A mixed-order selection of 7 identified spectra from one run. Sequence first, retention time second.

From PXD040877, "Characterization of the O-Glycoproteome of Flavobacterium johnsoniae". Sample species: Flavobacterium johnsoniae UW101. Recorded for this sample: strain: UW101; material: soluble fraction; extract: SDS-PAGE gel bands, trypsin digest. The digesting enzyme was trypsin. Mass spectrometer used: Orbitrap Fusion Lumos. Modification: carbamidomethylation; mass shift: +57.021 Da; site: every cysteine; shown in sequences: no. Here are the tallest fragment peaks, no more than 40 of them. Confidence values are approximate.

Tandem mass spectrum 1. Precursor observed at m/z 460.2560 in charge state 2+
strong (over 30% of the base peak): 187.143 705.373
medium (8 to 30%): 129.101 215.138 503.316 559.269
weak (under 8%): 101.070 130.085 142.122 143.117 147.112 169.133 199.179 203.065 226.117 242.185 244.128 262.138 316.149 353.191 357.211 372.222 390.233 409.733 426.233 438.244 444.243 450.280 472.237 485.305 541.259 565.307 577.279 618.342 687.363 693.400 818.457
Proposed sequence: TISDLKDK - 99%
Fragment matches: {"y1-H2O": 129.101, "y1-NH3": 130.085, "y1": 147.112, "a2": 187.143, "SD internal": 203.065, "b2": 215.138, "LK internal": 242.185, "y2-H2O": 244.128, "y2": 262.138, "ISD internal": 316.149, "y6(2+)": 353.191, "DLK internal": 357.211, "y3-H2O": 372.222, "y3": 390.233, "y7(2+)": 409.733, "SDLK internal": 444.243, "DLKD internal": 472.237, "y4-H2O": 485.305, "y4": 503.316, "y5": 618.342, "y6-H2O": 687.363, "y6": 705.373, "y7": 818.457}
Recorded at 19.6 min

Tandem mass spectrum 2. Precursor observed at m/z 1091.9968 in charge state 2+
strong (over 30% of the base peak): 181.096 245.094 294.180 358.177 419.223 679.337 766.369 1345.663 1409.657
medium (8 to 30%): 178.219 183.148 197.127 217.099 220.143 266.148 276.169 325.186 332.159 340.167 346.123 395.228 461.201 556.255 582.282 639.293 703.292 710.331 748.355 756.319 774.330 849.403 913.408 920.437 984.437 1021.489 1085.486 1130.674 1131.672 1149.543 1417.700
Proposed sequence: M[+15.9949]PITEDAPVQTAM[+15.9949]SPYGNTK - 99%
Fragment matches: {"b2-CH4SO": 181.096, "PV internal": 197.127, "a2": 217.099, "b2": 245.094, "b3-CH4SO": 294.180, "PVQ internal": 325.186, "b3-H2O": 340.167, "TED internal": 346.123, "b3": 358.177, "b4-CH4SO": 395.228, "y4": 419.223, "PITED internal": 556.255, "y5": 582.282, "b6-CH4SO": 639.293, "y6": 679.337, "b6": 703.292, "b7-CH4SO": 710.331, "y7-H2O": 748.355, "b7-H2O": 756.319, "y7": 766.369, "b7": 774.330, "y8-CH4SO": 849.403, "y8": 913.408, "y9-CH4SO": 920.437, "y9": 984.437, "y10-CH4SO": 1021.489, "y10": 1085.486, "y11-CH4SO": 1149.543, "y13-CH4SO": 1345.663, "y13": 1409.657}
Recorded at 28.8 min

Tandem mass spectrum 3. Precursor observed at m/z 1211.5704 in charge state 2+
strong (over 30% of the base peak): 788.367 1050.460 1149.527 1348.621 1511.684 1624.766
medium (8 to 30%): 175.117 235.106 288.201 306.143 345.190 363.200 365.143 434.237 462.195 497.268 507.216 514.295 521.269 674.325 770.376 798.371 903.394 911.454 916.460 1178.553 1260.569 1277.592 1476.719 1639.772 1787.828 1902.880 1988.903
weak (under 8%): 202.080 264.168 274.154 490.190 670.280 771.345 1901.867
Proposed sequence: KYAASNYLYAQVFDNCPELR - 99%
Fragment matches: {"y1": 175.117, "SN internal": 202.080, "YA internal": 235.106, "a2": 264.168, "b2-H2O": 274.154, "y2": 288.201, "YAA internal": 306.143, "b3-H2O": 345.190, "b3": 363.200, "SNY internal": 365.143, "b4": 434.237, "y4-NH3": 497.268, "y4": 514.295, "b5": 521.269, "y5": 674.325, "a7": 770.376, "y6-NH3": 771.345, "y6": 788.367, "b7": 798.371, "y7": 903.394, "b8": 911.454, "y8": 1050.460, "y9": 1149.527, "y10-NH3": 1260.569, "y10": 1277.592, "y11": 1348.621, "y12": 1511.684, "y13": 1624.766, "y14": 1787.828, "y15": 1901.867, "y15+i": 1902.880, "y16": 1988.903}
Recorded at 36.3 min

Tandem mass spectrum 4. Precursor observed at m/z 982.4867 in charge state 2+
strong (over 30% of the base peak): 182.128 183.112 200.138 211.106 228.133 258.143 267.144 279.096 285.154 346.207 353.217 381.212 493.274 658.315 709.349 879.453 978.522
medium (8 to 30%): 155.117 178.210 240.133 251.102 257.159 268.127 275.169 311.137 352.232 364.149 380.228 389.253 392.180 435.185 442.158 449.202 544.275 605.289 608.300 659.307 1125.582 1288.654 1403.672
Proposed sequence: QVGLYDYFVGITDFAQK - 99%
Fragment matches: {"a2": 200.138, "b2-NH3": 211.106, "b2": 228.133, "YD-CO internal": 251.102, "a3": 257.159, "y2-NH3": 258.143, "b3-H2O": 267.144, "b3-NH3": 268.127, "y2": 275.169, "YD internal": 279.096, "b3": 285.154, "YF internal": 311.137, "y3": 346.207, "TDF internal": 364.149, "b4-H2O": 380.228, "b4-NH3": 381.212, "LYD internal": 392.180, "TDFA internal": 435.185, "YDY internal": 442.158, "GLYD internal": 449.202, "y4": 493.274, "b5-NH3": 544.275, "y5": 608.300, "b6-H2O": 658.315, "y6": 709.349, "y8": 879.453, "y9": 978.522, "y10": 1125.582, "y11": 1288.654, "y12": 1403.672}
Recorded at 47.2 min

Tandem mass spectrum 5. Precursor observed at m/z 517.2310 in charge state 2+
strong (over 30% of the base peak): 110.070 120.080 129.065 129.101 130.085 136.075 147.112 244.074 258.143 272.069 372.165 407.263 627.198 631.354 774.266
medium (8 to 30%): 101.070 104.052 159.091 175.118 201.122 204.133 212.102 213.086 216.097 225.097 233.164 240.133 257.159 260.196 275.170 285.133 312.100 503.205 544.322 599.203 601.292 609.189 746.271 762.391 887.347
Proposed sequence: [-17.0265]-QCMSHFLK - 99%
Fragment matches: {"immonium Q": 101.070, "immonium M": 104.052, "immonium H": 110.070, "immonium F": 120.080, "y1-H2O": 129.101, "y1-NH3": 130.085, "y1": 147.112, "SH internal": 225.097, "a2": 244.074, "y2": 260.196, "b2": 272.069, "HF internal": 285.133, "SHF internal": 372.165, "y3": 407.263, "MSHF internal": 503.205, "y4": 544.322, "a5": 599.203, "b5-H2O": 609.189, "b5": 627.198, "y5": 631.354, "a6": 746.271, "y6": 762.391, "b6": 774.266, "b7": 887.347}
Recorded at 29.6 min

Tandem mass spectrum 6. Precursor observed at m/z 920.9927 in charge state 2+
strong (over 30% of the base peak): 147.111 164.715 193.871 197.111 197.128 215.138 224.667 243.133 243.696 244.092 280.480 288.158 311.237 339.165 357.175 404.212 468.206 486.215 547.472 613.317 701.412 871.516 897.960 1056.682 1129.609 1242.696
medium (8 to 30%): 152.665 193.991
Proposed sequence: ELNELIEEGLALIGAEK - 99%
Fragment matches: {"y1": 147.111, "a2": 215.138, "b2": 243.133, "NE internal": 244.092, "b3-H2O": 339.165, "b3": 357.175, "y4": 404.212, "b4-H2O": 468.206, "b4": 486.215, "y7": 701.412, "y9": 871.516, "y11": 1129.609, "y12": 1242.696}
Recorded at 54.4 min

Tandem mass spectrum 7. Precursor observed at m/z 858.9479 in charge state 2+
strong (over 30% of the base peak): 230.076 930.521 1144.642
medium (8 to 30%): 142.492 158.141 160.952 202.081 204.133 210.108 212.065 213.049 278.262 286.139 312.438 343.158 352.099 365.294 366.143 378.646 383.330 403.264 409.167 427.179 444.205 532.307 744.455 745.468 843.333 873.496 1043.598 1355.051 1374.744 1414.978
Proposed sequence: DNITETLGEVLEKAGK - 99%
Fragment matches: {"a2": 202.081, "y2": 204.133, "b2-H2O": 212.065, "b2-NH3": 213.049, "b2": 230.076, "GEV internal": 286.139, "b3": 343.158, "y4": 403.264, "b4-NH3": 427.179, "b4": 444.205, "y5": 532.307, "y7": 744.455, "y8": 873.496, "y9": 930.521, "y10": 1043.598, "y11": 1144.642, "y13": 1374.744}
Recorded at 41.3 min